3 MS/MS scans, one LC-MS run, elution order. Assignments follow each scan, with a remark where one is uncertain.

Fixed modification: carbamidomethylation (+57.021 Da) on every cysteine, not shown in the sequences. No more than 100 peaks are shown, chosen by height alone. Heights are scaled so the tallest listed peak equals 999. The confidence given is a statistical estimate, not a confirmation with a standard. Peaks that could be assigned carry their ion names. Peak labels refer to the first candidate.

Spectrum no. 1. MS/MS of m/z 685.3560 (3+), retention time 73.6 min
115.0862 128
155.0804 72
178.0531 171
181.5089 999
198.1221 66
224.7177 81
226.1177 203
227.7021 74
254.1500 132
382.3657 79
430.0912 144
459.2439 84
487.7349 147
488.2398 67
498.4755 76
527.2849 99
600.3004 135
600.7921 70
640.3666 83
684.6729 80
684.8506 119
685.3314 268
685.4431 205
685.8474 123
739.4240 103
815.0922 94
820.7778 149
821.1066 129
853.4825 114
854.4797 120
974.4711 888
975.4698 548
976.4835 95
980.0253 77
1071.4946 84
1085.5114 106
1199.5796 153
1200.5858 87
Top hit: not identified

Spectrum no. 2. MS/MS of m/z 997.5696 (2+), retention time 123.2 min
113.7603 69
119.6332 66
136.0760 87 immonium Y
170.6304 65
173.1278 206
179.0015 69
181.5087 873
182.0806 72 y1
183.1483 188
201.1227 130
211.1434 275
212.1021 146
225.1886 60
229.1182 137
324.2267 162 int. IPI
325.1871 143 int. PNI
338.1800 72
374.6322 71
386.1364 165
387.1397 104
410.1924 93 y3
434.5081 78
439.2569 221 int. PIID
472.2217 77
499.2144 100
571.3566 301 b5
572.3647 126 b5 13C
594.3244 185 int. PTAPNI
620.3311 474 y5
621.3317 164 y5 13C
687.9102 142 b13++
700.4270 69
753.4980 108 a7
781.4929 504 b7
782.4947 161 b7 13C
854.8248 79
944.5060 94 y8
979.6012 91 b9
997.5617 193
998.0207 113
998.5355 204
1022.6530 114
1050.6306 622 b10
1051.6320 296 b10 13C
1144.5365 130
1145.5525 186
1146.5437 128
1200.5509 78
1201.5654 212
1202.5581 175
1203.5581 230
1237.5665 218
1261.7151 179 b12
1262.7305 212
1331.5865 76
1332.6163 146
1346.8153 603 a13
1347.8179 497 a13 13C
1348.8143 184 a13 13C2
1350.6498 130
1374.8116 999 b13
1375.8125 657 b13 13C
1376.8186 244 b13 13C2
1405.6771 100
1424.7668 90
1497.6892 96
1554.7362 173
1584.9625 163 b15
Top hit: RITTVPLPTAPNIPIIDY
Match probability: 90%
Share of listed intensity explained: 55%
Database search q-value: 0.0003

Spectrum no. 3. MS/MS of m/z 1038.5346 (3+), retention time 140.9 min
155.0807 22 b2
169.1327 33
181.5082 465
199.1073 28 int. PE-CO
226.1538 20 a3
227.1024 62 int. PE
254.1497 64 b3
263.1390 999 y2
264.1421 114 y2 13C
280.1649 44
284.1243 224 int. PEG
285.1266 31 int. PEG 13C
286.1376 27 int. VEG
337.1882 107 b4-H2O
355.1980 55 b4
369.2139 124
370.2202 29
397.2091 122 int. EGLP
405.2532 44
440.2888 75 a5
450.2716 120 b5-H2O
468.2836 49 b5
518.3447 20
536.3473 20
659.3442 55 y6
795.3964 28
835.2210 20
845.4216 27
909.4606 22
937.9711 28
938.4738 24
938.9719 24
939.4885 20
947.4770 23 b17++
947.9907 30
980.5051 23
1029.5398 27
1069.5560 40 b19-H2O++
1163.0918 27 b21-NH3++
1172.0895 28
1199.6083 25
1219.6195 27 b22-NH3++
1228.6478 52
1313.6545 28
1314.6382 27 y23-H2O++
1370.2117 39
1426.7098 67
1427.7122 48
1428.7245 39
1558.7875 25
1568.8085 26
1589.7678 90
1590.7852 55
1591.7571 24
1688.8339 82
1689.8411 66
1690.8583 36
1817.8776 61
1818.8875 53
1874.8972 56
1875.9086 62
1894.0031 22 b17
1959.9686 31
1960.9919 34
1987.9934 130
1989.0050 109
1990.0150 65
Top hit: GPVTIPYPLFQSHVEDLYVEGLPEGIPF
Match probability: 90%
Share of listed intensity explained: 50%
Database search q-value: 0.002

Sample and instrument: The sample was sourced from Homo sapiens. Digestion enzyme: trypsin. The mass spectrometer was Orbitrap Eclipse.